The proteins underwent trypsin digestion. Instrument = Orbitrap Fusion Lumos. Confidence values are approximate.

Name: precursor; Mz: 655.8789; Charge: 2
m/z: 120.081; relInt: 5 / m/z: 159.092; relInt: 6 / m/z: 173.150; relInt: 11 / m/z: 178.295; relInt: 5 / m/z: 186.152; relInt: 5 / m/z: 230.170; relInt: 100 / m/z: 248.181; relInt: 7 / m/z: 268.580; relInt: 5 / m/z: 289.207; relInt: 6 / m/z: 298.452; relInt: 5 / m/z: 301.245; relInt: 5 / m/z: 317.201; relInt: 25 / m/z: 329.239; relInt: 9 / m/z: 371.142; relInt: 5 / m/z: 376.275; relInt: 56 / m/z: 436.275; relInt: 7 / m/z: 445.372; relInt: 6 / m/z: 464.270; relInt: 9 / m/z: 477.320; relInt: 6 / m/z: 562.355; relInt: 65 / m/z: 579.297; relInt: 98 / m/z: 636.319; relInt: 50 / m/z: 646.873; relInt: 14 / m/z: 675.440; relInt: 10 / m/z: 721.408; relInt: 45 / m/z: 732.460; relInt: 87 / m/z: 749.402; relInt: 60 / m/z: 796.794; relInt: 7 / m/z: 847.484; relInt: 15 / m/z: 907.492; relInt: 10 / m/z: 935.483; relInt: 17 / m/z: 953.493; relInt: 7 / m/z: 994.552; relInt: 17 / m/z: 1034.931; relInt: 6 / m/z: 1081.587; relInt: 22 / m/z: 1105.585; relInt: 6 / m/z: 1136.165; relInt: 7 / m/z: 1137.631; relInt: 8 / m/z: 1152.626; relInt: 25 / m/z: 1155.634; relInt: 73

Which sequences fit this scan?
1. (tmt)-SFDGIWK(tmt) [very strong, 99%]

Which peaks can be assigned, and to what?
120.081 → Imm-F
159.092 → Imm-W
230.170 → whole tag
289.207 → a1
317.201 → b1
376.275 → y1
436.275 → a2
464.270 → b2
562.355 → y2
579.297 → b3
636.319 → b4
646.873 → precursor-H2O²⁺
675.440 → y3
721.408 → a5
732.460 → y4
749.402 → b5
847.484 → y5
907.492 → a6
935.483 → b6
994.552 → y6